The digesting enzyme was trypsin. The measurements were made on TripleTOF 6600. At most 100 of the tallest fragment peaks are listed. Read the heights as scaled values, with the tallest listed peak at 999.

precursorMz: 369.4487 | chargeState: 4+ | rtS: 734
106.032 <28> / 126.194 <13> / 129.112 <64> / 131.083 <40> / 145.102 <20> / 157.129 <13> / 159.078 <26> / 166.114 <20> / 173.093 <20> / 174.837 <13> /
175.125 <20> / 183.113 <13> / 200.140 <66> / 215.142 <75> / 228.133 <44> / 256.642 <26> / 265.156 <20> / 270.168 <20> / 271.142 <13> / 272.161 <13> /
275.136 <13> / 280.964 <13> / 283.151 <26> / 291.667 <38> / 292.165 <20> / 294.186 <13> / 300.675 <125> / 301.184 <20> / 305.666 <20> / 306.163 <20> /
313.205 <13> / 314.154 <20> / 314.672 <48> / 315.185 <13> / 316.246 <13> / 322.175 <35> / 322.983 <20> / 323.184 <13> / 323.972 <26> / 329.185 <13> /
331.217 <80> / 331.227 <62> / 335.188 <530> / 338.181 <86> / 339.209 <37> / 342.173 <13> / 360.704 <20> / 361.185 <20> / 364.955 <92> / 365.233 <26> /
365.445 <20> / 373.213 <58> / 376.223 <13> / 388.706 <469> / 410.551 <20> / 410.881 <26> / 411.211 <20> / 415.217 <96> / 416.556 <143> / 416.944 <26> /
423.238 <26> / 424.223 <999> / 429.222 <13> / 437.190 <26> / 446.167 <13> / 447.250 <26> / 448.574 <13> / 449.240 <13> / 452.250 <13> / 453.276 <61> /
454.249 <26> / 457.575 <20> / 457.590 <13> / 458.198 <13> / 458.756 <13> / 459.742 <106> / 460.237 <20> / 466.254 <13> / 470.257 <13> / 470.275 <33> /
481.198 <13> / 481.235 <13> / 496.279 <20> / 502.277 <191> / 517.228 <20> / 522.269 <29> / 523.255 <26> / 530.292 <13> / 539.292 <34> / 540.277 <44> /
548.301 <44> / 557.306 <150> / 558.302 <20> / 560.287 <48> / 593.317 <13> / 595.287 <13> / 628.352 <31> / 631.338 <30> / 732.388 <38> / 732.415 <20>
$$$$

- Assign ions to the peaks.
  331.22	y2
166.11	y2^2
338.18	y5^2
388.71	y6^2
424.22	y7^2
283.15	y7^3
459.74	y8^2
560.29	y10^2
416.56	y11^3
454.25	y12^3
228.13	b2
470.28	b4
557.31	b5
628.35	b6
314.67	b6^2
313.21	y2-H2O
429.22	y3-NH3
415.22	y7-H2O^2
339.21	b3-NH3
539.29	b5-H2O
540.28	b5-NH3
305.67	b6-H2O^2
306.16	b6-NH3^2
200.14	a2
131.08	int(SA-CO)
159.08	int(SA)
173.09	int(AT)
129.11	imm(R)
460.24	y8^2+i
558.30	b5+i

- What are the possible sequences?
  NLKNSAATTQDRR
Certainty: secure, 99%
Other candidates: none found

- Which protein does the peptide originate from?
  Non-specific lipid-transfer protein (NLTP3, A0A438DZR4), residues 81 to 93 (shared; other genes: 2).